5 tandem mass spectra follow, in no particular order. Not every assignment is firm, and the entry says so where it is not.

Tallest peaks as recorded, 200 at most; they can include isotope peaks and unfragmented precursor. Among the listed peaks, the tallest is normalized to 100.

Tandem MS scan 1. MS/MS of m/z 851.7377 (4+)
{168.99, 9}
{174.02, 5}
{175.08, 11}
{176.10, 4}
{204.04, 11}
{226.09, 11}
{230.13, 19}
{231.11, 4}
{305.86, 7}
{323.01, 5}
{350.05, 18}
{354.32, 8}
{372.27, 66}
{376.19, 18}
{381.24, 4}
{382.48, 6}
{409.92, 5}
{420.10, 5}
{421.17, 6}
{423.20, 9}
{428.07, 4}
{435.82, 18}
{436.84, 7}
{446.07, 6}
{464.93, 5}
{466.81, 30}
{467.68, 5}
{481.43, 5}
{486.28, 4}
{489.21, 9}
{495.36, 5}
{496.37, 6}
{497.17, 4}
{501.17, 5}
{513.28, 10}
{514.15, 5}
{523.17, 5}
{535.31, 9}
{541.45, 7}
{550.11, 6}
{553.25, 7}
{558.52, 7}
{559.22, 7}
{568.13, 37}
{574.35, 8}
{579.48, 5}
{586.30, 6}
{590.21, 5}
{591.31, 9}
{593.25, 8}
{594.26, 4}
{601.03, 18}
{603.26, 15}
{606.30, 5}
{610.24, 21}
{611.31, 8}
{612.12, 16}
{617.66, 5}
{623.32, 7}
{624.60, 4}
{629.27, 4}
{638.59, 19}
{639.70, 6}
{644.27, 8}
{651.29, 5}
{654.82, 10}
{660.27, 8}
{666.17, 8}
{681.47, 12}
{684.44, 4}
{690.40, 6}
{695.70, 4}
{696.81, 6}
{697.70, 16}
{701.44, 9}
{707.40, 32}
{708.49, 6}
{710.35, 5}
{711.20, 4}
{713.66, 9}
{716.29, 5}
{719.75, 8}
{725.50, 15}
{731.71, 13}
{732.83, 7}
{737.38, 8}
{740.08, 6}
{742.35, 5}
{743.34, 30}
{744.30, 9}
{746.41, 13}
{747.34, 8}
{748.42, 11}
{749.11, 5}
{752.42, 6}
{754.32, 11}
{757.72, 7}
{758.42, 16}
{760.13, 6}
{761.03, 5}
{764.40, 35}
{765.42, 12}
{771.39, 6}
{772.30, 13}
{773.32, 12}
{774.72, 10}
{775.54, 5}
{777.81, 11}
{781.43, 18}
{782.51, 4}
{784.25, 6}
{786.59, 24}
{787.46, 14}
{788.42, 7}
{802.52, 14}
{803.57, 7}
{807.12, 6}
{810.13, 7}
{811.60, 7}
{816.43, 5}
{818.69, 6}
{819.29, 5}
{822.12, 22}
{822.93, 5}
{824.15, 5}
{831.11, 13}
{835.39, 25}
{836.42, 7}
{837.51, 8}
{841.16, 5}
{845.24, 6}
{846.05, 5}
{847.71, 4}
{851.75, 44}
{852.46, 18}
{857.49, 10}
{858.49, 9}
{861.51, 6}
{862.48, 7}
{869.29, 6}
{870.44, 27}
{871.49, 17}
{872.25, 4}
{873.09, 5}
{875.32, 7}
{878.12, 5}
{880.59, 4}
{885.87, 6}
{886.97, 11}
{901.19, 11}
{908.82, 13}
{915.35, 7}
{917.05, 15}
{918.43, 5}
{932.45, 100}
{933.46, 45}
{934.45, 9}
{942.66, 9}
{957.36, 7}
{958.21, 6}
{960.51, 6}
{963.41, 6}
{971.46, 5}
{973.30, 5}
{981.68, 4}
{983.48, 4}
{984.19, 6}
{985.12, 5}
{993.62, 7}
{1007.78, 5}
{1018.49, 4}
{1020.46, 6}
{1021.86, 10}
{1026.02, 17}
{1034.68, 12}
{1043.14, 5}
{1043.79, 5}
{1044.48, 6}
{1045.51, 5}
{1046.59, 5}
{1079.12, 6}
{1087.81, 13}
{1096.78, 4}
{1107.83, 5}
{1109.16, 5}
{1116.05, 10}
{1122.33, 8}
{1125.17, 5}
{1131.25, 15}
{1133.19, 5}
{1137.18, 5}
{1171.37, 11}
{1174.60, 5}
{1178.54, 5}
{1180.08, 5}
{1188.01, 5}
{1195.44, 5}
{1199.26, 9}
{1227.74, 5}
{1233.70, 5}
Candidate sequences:
  (+229.16)-SK(+229.16)S(+79.97)PPK(+229.16)VPIVIQDDSLPAGPPPQIR: 0.80
  (+229.16)-S(+79.97)K(+229.16)SPPK(+229.16)VPIVIQDDSLPAGPPPQIR: 0.20
Too few site-determining ions to place the modification firmly.
Ion assignments for the first candidate: 932.45 [y9]; 372.27 [b3-H3PO4²⁺]; 933.46 [y9 13C]; 764.40 [y7]; 707.40 [y6]; 466.81 [y9²⁺]; 743.34 [b3-H3PO4]; 835.39 [y8]; 610.24 [y5]; 1131.25 [b15-H3PO4²⁺]; 802.52 [y15²⁺ or b9-H3PO4²⁺]; 1087.81 [b14-H3PO4²⁺]; 908.82 [b11-H3PO4²⁺ or y17²⁺]; 765.42 [y7 13C]; 901.19 [b10²⁺]; 175.08 [y1]; 513.28 [y4]; 744.30 [b3-H3PO4 13C]; 611.31 [y5 13C]; 836.42 [y8 13C]; 708.49 [y6 13C]

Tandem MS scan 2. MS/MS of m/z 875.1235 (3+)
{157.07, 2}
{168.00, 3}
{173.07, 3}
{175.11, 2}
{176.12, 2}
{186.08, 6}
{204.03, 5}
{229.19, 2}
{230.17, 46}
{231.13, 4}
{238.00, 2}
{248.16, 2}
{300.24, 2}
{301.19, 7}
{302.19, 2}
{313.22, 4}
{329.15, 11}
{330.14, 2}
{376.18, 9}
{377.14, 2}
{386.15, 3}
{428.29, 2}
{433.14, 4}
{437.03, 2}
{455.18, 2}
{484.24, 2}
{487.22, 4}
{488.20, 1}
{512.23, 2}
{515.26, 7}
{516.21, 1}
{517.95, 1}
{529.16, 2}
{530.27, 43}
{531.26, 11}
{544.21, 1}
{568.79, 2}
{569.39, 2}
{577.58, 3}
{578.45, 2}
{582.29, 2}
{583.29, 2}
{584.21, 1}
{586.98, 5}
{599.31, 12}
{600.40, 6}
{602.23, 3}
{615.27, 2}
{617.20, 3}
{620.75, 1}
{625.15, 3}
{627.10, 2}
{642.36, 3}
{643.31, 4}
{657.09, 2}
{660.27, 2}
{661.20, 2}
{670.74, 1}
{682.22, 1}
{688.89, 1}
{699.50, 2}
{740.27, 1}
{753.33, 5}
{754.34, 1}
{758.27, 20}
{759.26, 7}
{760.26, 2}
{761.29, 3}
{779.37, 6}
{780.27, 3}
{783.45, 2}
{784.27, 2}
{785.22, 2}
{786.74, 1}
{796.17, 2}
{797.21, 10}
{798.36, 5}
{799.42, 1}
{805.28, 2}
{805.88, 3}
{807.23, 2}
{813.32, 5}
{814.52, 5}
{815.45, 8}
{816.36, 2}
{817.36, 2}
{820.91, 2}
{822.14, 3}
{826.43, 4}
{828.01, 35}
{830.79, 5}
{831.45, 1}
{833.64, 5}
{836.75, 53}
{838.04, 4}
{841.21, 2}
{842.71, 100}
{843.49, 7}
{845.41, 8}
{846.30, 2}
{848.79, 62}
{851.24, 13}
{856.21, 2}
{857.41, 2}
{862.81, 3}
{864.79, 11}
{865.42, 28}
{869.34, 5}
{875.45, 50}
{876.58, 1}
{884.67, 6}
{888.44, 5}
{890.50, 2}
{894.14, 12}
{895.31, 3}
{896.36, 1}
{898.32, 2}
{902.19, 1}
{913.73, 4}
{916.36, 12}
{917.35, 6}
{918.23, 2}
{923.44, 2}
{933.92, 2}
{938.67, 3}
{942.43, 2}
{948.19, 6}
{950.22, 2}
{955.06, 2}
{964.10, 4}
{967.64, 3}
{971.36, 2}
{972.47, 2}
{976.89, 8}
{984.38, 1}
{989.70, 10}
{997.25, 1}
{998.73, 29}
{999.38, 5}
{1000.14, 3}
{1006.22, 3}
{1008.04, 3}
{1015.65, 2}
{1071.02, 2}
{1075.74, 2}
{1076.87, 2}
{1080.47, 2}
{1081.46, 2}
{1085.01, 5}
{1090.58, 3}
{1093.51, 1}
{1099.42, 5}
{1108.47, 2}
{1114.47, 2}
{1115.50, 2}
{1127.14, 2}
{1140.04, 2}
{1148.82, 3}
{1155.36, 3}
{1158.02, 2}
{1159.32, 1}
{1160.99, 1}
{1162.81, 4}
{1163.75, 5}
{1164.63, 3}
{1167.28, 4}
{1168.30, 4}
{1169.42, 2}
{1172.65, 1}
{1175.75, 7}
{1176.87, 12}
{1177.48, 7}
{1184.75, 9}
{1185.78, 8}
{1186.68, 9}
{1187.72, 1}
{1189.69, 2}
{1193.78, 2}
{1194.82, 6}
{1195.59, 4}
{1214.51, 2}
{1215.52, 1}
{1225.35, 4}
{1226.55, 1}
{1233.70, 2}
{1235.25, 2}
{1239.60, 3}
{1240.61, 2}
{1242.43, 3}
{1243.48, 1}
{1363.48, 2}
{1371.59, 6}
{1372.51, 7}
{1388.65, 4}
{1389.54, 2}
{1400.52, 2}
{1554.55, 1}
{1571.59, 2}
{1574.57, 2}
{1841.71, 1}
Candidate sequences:
  (+229.16)-VGEQDSAPTQEK(+229.16)PTS(+79.97)PGK(+229.16): 0.80
  (+229.16)-VGEQDSAPTQEK(+229.16)PT(+79.97)SPGK(+229.16): 0.15
Too few site-determining ions to place the modification firmly.
Ion assignments for the first candidate: 842.71 [precursor-H3PO4³⁺]; 530.27 [y3]; 998.73 [b15-H3PO4²⁺]; 865.42 [b12²⁺]; 758.27 [b5]; 916.36 [b7]; 599.31 [y4-H3PO4]; 531.26 [y3 13C]; 329.15 [b1]; 376.18 [y1]; 845.41 [b6 or y11-H2O²⁺]; 759.26 [b5 13C]; 301.19 [a1]; 515.26 [b3]; 917.35 [b7 13C]; 1371.59 [b11]; 600.40 [y4-H3PO4 13C]; 964.10 [b14²⁺]; 643.31 [b4]; 487.22 [a3]; 433.14 [y2]; 386.15 [b2]; 642.36 [y8-H3PO4²⁺]; 377.14 [y1 13C]; 898.32 [b7-H2O]; 300.24 [y4-H3PO4²⁺]; 516.21 [b3 13C]

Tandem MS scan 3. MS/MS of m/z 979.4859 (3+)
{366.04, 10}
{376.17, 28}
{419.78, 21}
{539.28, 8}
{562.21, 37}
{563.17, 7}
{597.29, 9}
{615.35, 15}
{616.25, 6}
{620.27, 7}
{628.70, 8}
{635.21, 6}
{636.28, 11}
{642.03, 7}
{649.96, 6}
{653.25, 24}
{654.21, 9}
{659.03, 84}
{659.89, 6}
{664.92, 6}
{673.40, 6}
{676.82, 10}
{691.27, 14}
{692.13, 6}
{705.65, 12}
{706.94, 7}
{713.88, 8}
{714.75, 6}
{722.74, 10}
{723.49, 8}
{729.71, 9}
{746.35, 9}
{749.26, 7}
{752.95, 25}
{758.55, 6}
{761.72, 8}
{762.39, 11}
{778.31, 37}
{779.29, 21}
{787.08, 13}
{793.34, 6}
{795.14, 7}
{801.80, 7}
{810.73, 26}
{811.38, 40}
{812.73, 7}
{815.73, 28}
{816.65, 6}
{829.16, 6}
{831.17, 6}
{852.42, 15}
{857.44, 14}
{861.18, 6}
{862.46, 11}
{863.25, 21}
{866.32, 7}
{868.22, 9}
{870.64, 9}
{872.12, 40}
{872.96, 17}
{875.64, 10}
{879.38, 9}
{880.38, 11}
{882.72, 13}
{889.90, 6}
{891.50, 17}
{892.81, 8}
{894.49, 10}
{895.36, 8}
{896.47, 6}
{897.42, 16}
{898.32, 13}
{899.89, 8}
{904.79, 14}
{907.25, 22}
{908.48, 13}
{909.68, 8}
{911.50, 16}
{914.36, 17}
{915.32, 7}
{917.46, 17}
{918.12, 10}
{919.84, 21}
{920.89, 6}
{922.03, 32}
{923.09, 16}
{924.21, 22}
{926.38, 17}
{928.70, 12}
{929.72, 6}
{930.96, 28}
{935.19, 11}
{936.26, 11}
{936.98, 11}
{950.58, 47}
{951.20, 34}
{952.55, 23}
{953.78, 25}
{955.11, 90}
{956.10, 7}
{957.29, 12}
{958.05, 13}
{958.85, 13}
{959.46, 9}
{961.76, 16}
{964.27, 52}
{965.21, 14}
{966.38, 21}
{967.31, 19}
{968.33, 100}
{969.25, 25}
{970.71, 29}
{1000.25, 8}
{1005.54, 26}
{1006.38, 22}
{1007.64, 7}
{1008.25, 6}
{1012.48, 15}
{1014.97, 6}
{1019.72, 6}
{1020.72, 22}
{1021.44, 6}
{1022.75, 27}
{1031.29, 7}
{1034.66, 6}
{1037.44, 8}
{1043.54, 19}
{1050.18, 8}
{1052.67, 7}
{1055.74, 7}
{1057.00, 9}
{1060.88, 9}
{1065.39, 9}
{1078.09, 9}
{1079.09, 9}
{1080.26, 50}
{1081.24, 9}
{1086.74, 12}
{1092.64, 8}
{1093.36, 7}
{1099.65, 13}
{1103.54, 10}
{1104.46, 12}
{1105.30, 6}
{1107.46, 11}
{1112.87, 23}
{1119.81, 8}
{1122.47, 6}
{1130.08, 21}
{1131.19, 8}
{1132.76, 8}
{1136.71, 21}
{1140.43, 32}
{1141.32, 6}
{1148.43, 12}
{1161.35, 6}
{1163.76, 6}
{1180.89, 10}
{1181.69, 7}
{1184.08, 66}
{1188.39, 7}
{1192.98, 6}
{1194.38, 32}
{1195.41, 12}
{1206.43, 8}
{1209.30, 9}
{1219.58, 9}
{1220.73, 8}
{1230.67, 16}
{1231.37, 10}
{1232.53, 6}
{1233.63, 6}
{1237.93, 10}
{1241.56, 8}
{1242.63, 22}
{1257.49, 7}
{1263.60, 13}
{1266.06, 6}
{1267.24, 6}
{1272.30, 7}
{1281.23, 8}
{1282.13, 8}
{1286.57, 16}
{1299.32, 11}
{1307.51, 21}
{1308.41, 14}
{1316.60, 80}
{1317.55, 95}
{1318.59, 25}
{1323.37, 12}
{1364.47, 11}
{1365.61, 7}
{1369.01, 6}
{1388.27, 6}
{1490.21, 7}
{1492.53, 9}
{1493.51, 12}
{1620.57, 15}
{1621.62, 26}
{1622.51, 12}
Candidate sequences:
  (+229.16)-QSST(+79.97)PSAPELGQQPDVNISEWK(+229.16): 0.35
  (+229.16)-QSS(+79.97)TPSAPELGQQPDVNISEWK(+229.16): 0.25
  (+229.16)-QS(+79.97)STPSAPELGQQPDVNISEWK(+229.16): 0.25
  (+229.16)-QSSTPS(+79.97)APELGQQPDVNISEWK(+229.16): 0.10
Too few site-determining ions to place the modification firmly.
Ion assignments for the first candidate: 968.33 [b7]; 659.03 [y9²⁺]; 1316.60 [y9]; 1080.26 [b18²⁺]; 872.12 [y13²⁺]; 562.21 [y2]; 778.31 [y4]; 1194.38 [b9]; 376.17 [y1]; 1005.54 [y6]; 969.25 [b7 13C]; 1020.72 [y16²⁺]; 779.29 [y4 13C]; 1307.51 [b10]; 966.38 [b16²⁺]; 891.50 [y5]; 1620.57 [b13]; 1308.41 [b10 13C]; 691.27 [y3]; 787.08 [y11²⁺]; 1195.41 [b9 13C]; 1104.46 [y7]; 1364.47 [b11]; 1065.39 [b8]; 1492.53 [b12]; 1219.58 [y8]; 1037.44 [a8]; 1220.73 [y8 13C]; 563.17 [y2 13C]; 1365.61 [b11 13C]; 692.13 [y3 13C]; 1105.30 [y7 13C]

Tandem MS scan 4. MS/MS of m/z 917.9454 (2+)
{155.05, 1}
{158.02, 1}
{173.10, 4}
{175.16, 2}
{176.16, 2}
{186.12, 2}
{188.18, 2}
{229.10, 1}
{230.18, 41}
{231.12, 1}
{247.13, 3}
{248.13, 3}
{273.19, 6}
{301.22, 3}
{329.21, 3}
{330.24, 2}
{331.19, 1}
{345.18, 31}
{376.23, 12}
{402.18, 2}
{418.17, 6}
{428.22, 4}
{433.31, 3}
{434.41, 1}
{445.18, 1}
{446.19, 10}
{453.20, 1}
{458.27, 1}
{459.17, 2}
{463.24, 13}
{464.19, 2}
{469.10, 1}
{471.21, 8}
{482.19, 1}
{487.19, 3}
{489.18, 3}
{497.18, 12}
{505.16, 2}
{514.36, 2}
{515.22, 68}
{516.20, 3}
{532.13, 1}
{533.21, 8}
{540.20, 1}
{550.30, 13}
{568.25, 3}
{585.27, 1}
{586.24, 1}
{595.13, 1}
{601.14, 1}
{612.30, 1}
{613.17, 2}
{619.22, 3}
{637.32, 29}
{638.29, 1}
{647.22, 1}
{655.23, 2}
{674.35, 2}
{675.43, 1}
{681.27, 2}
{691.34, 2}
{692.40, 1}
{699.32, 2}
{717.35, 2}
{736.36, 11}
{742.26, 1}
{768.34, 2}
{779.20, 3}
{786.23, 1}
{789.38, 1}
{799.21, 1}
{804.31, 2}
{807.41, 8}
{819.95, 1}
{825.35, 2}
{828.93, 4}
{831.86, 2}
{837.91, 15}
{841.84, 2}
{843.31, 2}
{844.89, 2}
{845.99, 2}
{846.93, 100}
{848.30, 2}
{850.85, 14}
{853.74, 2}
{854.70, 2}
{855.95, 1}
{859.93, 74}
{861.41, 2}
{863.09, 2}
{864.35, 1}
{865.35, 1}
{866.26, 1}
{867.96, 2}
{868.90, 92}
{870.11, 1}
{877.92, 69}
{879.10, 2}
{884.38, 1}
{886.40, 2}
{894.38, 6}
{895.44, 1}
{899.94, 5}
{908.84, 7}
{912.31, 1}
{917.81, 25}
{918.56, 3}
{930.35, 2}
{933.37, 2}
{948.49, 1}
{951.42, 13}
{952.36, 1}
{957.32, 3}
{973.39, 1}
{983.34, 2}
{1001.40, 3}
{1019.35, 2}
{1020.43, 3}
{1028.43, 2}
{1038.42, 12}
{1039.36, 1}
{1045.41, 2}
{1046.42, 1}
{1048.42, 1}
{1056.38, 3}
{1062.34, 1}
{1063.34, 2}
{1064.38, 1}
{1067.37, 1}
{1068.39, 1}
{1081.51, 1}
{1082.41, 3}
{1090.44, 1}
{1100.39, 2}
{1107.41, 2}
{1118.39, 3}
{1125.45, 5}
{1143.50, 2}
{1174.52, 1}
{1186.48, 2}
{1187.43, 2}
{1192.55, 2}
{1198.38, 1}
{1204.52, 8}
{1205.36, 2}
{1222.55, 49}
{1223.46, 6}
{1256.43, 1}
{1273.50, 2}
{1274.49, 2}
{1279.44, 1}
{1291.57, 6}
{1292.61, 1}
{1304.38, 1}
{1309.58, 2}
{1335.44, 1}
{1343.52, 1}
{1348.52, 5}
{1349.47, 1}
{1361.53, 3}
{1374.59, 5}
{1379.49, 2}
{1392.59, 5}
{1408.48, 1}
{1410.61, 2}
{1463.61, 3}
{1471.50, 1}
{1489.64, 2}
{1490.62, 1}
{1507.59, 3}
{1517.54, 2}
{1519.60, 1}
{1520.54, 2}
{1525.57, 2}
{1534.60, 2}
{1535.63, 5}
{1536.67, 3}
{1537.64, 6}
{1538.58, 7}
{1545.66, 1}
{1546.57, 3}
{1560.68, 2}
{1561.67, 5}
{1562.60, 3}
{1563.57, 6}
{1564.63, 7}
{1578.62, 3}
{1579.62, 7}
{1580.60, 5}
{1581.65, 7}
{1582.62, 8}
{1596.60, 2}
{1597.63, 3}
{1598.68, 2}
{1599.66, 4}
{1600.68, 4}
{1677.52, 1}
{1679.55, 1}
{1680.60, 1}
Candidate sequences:
  (+229.16)-DTS(+79.97)PSSGSAVSSSK(+229.16): 0.85
  (+229.16)-DTSPS(+79.97)SGSAVSSSK(+229.16): 0.10
Too few site-determining ions to place the modification firmly.
Modifications: a TMT 6/10/11-plex tag on the N-terminus, phosphorylation on S3 and a TMT 6/10/11-plex tag on K14 | Mass error: -0.0 ppm
Ion assignments for the first candidate: 868.90 [precursor-H3PO4²⁺]; 515.22 [b3-H3PO4]; 1222.55 [y11]; 345.18 [b1]; 637.32 [y4]; 951.42 [y8]; 550.30 [y3]; 463.24 [y2]; 376.23 [y1]; 1038.42 [y9]; 736.36 [y5]; 446.19 [b2]; 533.21 [y3-NH3]; 807.41 [y6]; 1204.52 [y11-H2O]; 908.84 [precursor-H2O²⁺]; 894.38 [y7]; 1223.46 [y11 13C]; 1291.57 [y12-H3PO4]; 418.17 [a2]; 1125.45 [y10]; 1392.59 [y13-H3PO4]; 428.22 [b2-H2O]; 1020.43 [y9-H2O]; 1001.40 [b9-H3PO4]; 516.20 [b3-H3PO4 13C]; 1361.53 [b13-H3PO4]; 779.20 [b5-H2O]; 619.22 [y4-H2O]; 1100.39 [b10-H3PO4]; 1274.49 [b12-H3PO4]; 464.19 [y2 13C]; 1187.43 [b11-H3PO4]; 1205.36 [y11-H2O 13C]; 843.31 [b7-H3PO4]; 699.32 [b5-H3PO4]; 930.35 [b8-H3PO4]; 952.36 [y8 13C]; 638.29 [y4 13C]; 1292.61 [y12-H3PO4 13C]; 612.30 [b4-H3PO4]; 895.44 [y7 13C]; 1039.36 [y9 13C]

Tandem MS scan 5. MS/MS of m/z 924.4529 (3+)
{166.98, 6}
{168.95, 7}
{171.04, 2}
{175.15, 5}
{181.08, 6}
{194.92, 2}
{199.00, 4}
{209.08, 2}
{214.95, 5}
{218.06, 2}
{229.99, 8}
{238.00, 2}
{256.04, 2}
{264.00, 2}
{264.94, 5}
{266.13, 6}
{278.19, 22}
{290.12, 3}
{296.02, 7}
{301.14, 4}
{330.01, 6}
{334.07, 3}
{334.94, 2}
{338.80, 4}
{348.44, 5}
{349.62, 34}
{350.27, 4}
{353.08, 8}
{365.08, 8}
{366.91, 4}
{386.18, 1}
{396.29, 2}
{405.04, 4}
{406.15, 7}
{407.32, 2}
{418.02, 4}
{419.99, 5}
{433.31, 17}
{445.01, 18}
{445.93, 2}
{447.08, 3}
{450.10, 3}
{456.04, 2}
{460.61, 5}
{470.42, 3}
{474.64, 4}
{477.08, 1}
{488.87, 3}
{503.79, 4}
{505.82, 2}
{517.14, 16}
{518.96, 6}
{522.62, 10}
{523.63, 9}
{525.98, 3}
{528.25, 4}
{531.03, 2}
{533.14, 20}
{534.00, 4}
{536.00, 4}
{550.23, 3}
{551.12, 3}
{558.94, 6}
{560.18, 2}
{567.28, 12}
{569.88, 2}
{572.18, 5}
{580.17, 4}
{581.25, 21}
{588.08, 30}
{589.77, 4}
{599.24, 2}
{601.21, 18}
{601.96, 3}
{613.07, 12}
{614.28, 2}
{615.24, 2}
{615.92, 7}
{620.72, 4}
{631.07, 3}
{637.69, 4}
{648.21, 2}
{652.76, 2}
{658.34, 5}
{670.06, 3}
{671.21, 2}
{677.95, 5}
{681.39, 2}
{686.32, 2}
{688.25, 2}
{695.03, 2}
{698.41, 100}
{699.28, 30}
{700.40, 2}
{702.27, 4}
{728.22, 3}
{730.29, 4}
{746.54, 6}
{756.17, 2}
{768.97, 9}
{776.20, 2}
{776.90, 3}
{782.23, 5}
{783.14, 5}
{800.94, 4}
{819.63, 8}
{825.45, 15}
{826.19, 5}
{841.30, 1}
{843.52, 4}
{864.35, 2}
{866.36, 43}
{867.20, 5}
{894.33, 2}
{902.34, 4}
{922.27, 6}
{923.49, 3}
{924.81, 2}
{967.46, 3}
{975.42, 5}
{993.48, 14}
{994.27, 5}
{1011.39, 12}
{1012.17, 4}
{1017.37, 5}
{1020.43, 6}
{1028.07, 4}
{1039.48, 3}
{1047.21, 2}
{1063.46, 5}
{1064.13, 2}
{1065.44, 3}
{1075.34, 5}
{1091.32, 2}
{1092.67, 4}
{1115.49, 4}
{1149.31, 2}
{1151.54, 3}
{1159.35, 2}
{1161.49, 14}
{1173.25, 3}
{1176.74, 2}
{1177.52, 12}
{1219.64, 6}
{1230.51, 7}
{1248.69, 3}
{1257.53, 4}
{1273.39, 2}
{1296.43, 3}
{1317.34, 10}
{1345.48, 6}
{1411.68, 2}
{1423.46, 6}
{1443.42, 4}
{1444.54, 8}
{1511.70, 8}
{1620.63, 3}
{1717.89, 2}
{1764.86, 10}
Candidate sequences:
  (+229.16)-ESAAPASPAPS(+79.97)PAPS(+79.97)PTPAPPQK(+229.16): 0.85
  (+229.16)-ESAAPASPAPS(+79.97)PAPSPT(+79.97)PAPPQK(+229.16): 0.15
Too few site-determining ions to place the modification firmly.
Modifications: a TMT 6/10/11-plex tag on the N-terminus, phosphorylation on S11, phosphorylation on S15 and a TMT 6/10/11-plex tag on K23 | Mass error: -0.6 ppm
Ion assignments for the first candidate: 698.41 [y4]; 866.36 [y6]; 349.62 [y4²⁺]; 588.08 [b4]; 699.28 [y4 13C]; 533.14 [y8²⁺]; 601.21 [y3]; 517.14 [b3]; 993.48 [b9-H2O or b18-NH3²⁺]; 567.28 [y9-H3PO4²⁺]; 1177.52 [b11-H3PO4]; 1011.39 [b9]; 1230.51 [y10-H3PO4]; 1345.48 [b13-H3PO4]; 867.20 [y6 13C]; 967.46 [y7]

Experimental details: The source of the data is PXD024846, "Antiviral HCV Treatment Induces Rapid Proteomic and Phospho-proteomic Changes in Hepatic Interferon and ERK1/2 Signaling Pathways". The sample originates from Homo sapiens. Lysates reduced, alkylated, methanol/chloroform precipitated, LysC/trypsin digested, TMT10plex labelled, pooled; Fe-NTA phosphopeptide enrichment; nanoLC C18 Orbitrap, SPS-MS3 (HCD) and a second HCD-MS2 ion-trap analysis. Analysis was carried out on Orbitrap Fusion. MS2 resolution: low (0.5 m/z tolerance).